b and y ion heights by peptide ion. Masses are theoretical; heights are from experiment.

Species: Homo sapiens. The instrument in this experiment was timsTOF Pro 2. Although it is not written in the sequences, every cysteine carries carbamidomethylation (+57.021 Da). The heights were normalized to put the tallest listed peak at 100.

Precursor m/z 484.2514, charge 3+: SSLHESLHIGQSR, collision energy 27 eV
446.2196 57 b8²⁺
447.2310 90 y4
554.2569 70 b5
560.3151 100 y5
582.2994 73 y10²⁺
638.8415 59 y11²⁺
641.2889 41 b6
682.3575 63 y12²⁺
697.3740 52 y6
754.3730 50 b7
810.4581 17 y7
891.4319 64 b8
897.4901 49 y8
1026.5327 43 y9

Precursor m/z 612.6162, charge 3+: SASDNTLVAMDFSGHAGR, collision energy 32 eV
292.6486 89 y6²⁺
303.1775 60 y3
366.1828 100 y7²⁺
440.2365 29 y4
489.2165 49 y9²⁺
497.2579 25 y5
524.7351 44 y10²⁺
574.2693 53 y11²⁺
576.2260 4 b6
584.2899 92 y6
630.8113 38 y12²⁺
681.3351 27 y13²⁺
731.3583 28 y7
738.3566 60 y14²⁺
788.3785 35 b8
795.8701 50 y15²⁺
831.3649 23 b17²⁺
839.3861 30 y16²⁺
846.3853 28 y8
859.4156 27 b9
874.9047 44 y17²⁺
977.4258 28 y9
990.4561 36 b10
1048.4629 65 y10
1147.5312 24 y11
1260.6154 38 y12

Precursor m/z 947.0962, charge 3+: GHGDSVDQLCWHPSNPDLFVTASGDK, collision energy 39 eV
454.1681 65 b5
535.2220 81 b10²⁺
553.2365 69 b6
578.2780 38 y6
677.3464 38 y7
696.7911 100 b12²⁺
724.3568 63 y14²⁺
788.8335 60 b14²⁺
792.8863 77 y15²⁺
824.4149 22 y8
845.8550 36 b15²⁺
909.4061 36 b9
951.8948 69 b17²⁺
1022.4833 50 y18²⁺
1081.9711 54 b19²⁺
1086.5126 56 y19²⁺
1144.0260 47 y20²⁺
1149.5786 40 y11
1193.5603 36 y21²⁺
1217.5477 36 b22²⁺
1237.0763 65 y22²⁺
1261.0637 55 b23²⁺
1263.6216 39 y12
1323.1005 54 y24²⁺
1350.6536 51 y13
1391.6299 6 y25²⁺

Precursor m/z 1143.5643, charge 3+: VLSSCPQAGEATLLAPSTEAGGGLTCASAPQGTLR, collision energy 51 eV
446.2722 42 y4
574.3307 36 y5
671.3835 73 y6
723.3619 5 y15²⁺
742.4206 46 y7
823.4017 42 y17²⁺
829.4526 16 y8
843.4029 44 b8
900.4897 34 y9
965.9680 42 y20²⁺
1001.4866 47 y21²⁺
1029.4669 21 b10
1060.5204 46 y10
1100.5040 27 b11
1161.5681 100 y11
1274.6521 44 y12
1314.6359 23 b13
1388.6951 19 y14
1427.7198 18 b14
1498.7570 18 b15
1516.7537 22 y16

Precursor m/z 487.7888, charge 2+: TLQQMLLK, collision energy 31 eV
260.1969 75 y2
373.2809 40 y3
471.2562 28 b4
504.3214 71 y4
602.2966 50 b5
632.3800 44 y5
760.4386 100 y6
873.5226 18 y7

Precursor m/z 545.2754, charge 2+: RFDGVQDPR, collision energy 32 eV
272.1717 100 y2
419.2037 32 b3
818.3792 40 b7
915.4319 26 b8
933.4424 23 y8

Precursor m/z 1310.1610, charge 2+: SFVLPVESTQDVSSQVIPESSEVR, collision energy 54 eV
274.1874 15 y2
334.1761 13 b3
403.2299 22 y3
447.2602 18 b4
490.2620 38 y4
544.3130 31 b5
577.2940 11 y5
643.3813 13 b6
706.3366 10 y6
772.4240 11 b7
803.3893 100 y7
859.4560 12 b8
916.4734 16 y8
960.5037 6 b9
1015.5419 10 y9
1088.5623 12 b10
1143.6005 20 y10
1203.5892 13 b11
1230.6324 7 y11
1302.6576 19 b12
1317.6644 10 y12
1389.6897 12 b13
1416.7329 14 y13
1659.8184 2 y15

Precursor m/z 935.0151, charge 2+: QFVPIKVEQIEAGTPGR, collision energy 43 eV
329.1932 41 y3
375.2027 100 b3
558.2994 47 y6
687.3420 43 y7
713.4344 37 b6
800.4261 4 y8
928.4847 16 y9
941.5455 38 b8
1057.5272 30 y10
1069.6040 18 b9
1156.5957 17 y11
1182.6881 23 b10
1494.8275 20 y14
1540.8369 19 b14

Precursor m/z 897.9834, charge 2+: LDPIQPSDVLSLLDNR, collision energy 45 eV
289.1619 89 y2
326.1711 100 b3
439.2551 82 b4
567.3137 66 b5
630.3569 56 y5
717.3890 49 y6
830.4730 73 y7
929.5414 41 y8
965.4938 43 b9
1044.5684 58 y9
1131.6005 60 y10
1228.6532 78 y11
1278.6940 22 b12
1356.7118 33 y12

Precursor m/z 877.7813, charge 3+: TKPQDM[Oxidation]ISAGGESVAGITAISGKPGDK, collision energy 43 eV
416.2140 93 y4
572.3220 100 y12²⁺
601.3304 53 y6
688.3624 58 y7
700.8908 58 y15²⁺
801.4465 44 y8
872.4836 18 y9
880.4302 65 b18²⁺
915.9487 92 b19²⁺
973.5313 55 y10
988.4768 54 b9
1016.0068 53 b21²⁺
1045.4983 73 b10
1086.6154 81 y11
1143.6368 37 y12
1201.5970 71 y25²⁺
1231.5624 55 b12
1400.7744 49 y15

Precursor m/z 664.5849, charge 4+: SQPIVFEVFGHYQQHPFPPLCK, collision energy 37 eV
307.1435 27 y2
420.2275 26 y3
517.2803 32 y4
562.2895 12 y9²⁺
614.3331 68 y5
707.8505 25 y11²⁺
761.4015 37 y6
776.3799 19 y12²⁺
858.4542 74 y7
878.4249 25 y14²⁺
927.9590 37 y15²⁺
947.9654 34 b16²⁺
992.4803 39 y16²⁺
995.5131 21 y8
1066.0145 32 y17²⁺
1115.5487 100 y18²⁺
1123.5717 20 y9
1220.6172 28 y20²⁺

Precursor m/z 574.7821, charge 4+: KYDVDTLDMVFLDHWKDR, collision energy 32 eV
361.6714 53 b6²⁺
371.1932 32 y5²⁺
407.1925 19 b3
418.2408 19 y3
428.7067 32 y6²⁺
485.2487 38 y7²⁺
506.2609 25 b4
558.7829 66 y8²⁺
604.3202 35 y4
608.3171 100 y9²⁺
621.2878 59 b5
664.3156 15 b11²⁺
673.8373 24 y10²⁺
722.3356 35 b6
731.3508 41 y11²⁺
741.3791 51 y5
835.4196 13 b7
838.4167 9 y13²⁺
856.4060 37 y6
950.4465 19 b8
969.4901 13 y7
1081.4871 2 b9
1116.5585 10 y8
1215.6270 11 y9

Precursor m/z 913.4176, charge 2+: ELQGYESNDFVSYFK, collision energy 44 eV
457.2445 93 y3
544.2766 100 y4
591.2773 21 b5
643.3450 67 y5
720.3199 68 b6
790.4134 45 y6
905.4404 9 y7
1019.4833 33 y8
1106.5153 90 y9
1235.5579 63 y10
1282.5586 56 b11
1398.6212 56 y11
1455.6427 43 y12